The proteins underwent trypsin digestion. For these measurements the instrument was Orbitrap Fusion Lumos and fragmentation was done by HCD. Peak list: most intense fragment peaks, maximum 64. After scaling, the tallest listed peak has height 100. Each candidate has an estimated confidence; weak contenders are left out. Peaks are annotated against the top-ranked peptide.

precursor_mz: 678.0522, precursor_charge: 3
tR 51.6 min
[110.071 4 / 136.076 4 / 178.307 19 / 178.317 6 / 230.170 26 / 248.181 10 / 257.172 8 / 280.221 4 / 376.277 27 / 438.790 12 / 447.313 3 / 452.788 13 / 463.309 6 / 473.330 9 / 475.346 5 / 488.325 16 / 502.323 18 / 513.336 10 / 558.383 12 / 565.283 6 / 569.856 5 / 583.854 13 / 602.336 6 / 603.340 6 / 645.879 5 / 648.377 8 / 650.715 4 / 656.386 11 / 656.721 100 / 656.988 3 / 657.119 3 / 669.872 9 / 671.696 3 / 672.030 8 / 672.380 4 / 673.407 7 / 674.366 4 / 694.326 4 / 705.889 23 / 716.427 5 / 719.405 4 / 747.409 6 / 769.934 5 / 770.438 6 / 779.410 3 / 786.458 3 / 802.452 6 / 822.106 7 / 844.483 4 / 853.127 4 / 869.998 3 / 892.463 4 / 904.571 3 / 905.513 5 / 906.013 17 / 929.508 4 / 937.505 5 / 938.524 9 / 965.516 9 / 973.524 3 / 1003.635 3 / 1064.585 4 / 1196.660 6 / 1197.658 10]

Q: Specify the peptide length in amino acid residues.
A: Peptide length = 11 residues.

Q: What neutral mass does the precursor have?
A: 2031.135 Da. Working: subtract the proton mass 1.00728 from the m/z, then multiply by 3.

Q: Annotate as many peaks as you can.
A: 376.277 -> y1+; 475.346 -> y2+; 904.571 -> b4+; 452.788 -> b4++; 1003.635 -> b5+; 502.323 -> b5++; 583.854 -> b6++; 648.377 -> b7++; 705.889 -> b8++; 779.410 -> b9++; 558.383 -> y3-CH4SO+; 673.407 -> y4-CH4SO+; 719.405 -> y4-H2O+; 802.452 -> y5-CH4SO+; 965.516 -> y6-CH4SO+; 1064.585 -> y7-CH4SO+; 656.721 -> precursor-CH4SO+++; 672.380 -> precursor-NH3+++; 136.076 -> Y immonium; 230.170 -> intact tag

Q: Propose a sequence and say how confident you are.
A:
- (tmt)-K(tmt)GPYVYEDM(ox)VK(tmt) (0.99)

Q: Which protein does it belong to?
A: Porphobilinogen deaminase, chloroplastic (HEMC, Q43316), residues 352 to 362; the same sequence is also encoded elsewhere (other genes: 2).